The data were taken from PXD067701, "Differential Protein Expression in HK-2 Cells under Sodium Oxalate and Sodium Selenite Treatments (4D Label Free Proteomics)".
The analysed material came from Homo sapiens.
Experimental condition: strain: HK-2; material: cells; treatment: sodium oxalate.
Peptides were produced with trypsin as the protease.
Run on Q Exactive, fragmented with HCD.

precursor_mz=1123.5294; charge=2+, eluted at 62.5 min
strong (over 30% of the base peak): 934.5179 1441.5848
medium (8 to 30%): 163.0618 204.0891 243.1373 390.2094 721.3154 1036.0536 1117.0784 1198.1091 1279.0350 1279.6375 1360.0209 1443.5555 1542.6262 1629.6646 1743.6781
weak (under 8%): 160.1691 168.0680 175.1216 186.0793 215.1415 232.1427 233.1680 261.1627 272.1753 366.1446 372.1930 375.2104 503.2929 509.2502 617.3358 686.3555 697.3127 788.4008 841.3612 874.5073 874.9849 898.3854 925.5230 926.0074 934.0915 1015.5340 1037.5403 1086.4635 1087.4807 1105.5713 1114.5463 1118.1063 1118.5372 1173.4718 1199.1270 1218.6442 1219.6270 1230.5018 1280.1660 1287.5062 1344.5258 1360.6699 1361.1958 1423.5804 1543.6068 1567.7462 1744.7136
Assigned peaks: 175.1216: y1 | 232.1427: y2 | 509.2502: y5 | 697.3127: y7 | 841.3612: y9 | 898.3854: y10 | 1086.4635: y12 | 1173.4718: y13 | 1230.5018: y14 | 1287.5062: y15 | 1344.5258: y16 | 1441.5848: y17 | 721.3154: y17++ | 1542.6262: y18 | 1629.6646: y19 | 243.1373: b2 | 390.2094: b3 | 503.2929: b4 | 617.3358: b5 | 1423.5804: y17-H2O | 372.1930: b3-H2O | 686.3555: b6-H2O | 788.4008: b7-NH3 | 215.1415: a2
Candidates: {"ELFLNSTPGGGSGMGGSGMGGYGR": "90%"}
Modifications: none; Chemical formula: C93H144N28O33S2; Theoretical neutral mass: 2244.9892 Da; Share of listed intensity explained: 39%; Bond coverage: 17 of 23; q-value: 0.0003; Order not fixed by the main ion series: E1-L2, G13-M14, G16-S17, G18-M19, G20-Y22